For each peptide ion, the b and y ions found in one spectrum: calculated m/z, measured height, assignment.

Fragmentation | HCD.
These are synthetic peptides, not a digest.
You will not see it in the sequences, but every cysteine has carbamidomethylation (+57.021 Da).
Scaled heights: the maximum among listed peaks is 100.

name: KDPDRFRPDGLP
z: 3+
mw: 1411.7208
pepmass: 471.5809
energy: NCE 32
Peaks
116.071: 100% (y1)
229.155: 2% (y2)
244.129: 6% (b2)
458.243: 2% (b7^2)
479.267: 9% (y8^2)
506.770: 1% (b8^2)
536.780: 6% (y9^2)
564.283: 9% (b9^2)
585.307: 83% (y10^2)
592.794: 26% (b10^2)
642.820: 32% (y11^2)
649.336: 25% (b11^2)

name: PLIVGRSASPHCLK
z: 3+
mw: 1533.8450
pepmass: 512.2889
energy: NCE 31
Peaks
147.113: 4% (y1)
211.144: 26% (b2)
260.197: 3% (y2)
324.228: 4% (b3)
327.673: 1% (y5^2)
420.228: 7% (y3)
556.785: 11% (y10^2)
557.286: 7% (y4)
558.320: 3% (b11^2)
606.319: 37% (y11^2)
638.335: 3% (b12^2)
654.339: 9% (y5)
662.861: 100% (y12^2)
719.403: 47% (y13^2)
741.371: 1% (y6)
881.520: 1% (b9)

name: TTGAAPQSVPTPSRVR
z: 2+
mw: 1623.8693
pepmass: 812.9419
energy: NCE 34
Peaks
175.119: 36% (y1)
203.103: 7% (b2)
260.124: 18% (b3)
274.187: 5% (y2)
331.161: 24% (b4)
402.198: 17% (b5)
499.251: 6% (b6)
612.346: 100% (y11^2)
614.373: 13% (y5)
647.865: 23% (y12^2)
711.894: 20% (y14^2)
762.418: 8% (y15^2)
812.474: 73% (y7)
911.542: 9% (y8)
998.574: 12% (y9)
1223.686: 35% (y11)
1422.781: 15% (y14)
1450.765: 8% (b15)

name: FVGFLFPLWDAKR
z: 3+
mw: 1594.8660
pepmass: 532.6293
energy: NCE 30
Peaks
175.119: 4% (y1)
247.144: 18% (b2)
304.166: 10% (b3)
374.251: 6% (y3)
394.724: 2% (y6^2)
443.251: 43% (y7^2)
489.278: 10% (y4)
516.785: 36% (y8^2)
573.327: 5% (y9^2)
646.861: 5% (y10^2)
675.357: 42% (y5)
711.386: 3% (b6)
724.906: 3% (y12^2)
788.441: 8% (y6)
885.494: 100% (y7)
1032.562: 18% (y8)
1145.647: 4% (y9)

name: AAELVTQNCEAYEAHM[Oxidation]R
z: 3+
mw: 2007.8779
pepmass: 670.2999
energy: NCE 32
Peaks
143.081: 75% (b2)
175.119: 10% (y1)
230.110: 25% (y3^2)
272.124: 100% (b3)
322.154: 14% (y2)
385.208: 41% (b4)
411.682: 2% (y6^2)
447.200: 2% (y7^2)
459.213: 19% (y3)
484.277: 8% (b5)
511.722: 2% (y8^2)
530.250: 25% (y4)
585.324: 1% (b6)
591.737: 7% (y9^2)
648.758: 31% (y10^2)
659.293: 26% (y5)
712.788: 19% (y11^2)
763.312: 87% (y12^2)
812.846: 44% (y13^2)
822.356: 30% (y6)
869.388: 17% (y14^2)
893.393: 27% (y7)
933.909: 6% (y15^2)
1022.436: 18% (y8)
1182.467: 12% (y9)
1296.510: 18% (y10)

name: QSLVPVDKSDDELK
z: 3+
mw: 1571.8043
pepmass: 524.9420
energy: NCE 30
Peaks
147.113: 6% (y1)
216.098: 3% (b2)
329.182: 5% (b3)
417.714: 10% (y7^2)
428.250: 11% (b4)
475.227: 6% (y8^2)
524.761: 4% (y9^2)
525.303: 8% (b5)
573.288: 100% (y10^2)
622.822: 7% (y11^2)
679.364: 1% (y12^2)
834.420: 14% (y7)
949.447: 39% (y8)
1048.516: 7% (y9)
1145.568: 6% (y10)